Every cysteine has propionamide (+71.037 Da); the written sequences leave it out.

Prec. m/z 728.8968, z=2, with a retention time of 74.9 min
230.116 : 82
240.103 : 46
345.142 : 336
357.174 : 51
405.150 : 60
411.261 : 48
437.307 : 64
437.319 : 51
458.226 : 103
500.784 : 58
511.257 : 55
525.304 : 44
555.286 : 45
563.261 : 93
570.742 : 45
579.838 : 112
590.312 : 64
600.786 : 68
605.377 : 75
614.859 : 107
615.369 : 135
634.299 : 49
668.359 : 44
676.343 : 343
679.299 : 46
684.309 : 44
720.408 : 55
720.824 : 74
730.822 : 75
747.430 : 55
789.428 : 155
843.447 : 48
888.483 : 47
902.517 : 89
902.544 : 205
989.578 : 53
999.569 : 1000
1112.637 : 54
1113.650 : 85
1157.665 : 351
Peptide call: TDQLPLIIVCDR
Confidence: firm
Modified residues: only the fixed ones | Molecular formula: C63H109N17O20S | Calculated monoisotopic mass: 1455.7756 Da | Explained intensity: 49% | Backbone bonds with an ion: 6 of 11 | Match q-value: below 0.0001 | Precursor neutral mass: 1455.779 Da | Cleavage: one end was not made by the enzyme
Identified fragments:
b(3) 345.142
b(4) 458.226
b(5) 555.286
y(4) 563.261
b(6) 668.359
y(5) 676.343
y(6) 789.428
y(7) 902.517
y(8) 999.569
y(9) 1112.637

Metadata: Sample: Homo sapiens. Experimental condition: material: cerebral cortex; clinical group: chronic traumatic encephalopathy; extract: sarkosyl-insoluble fraction. Protein cleavage by trypsin. Instrument for these spectra: timsTOF Pro.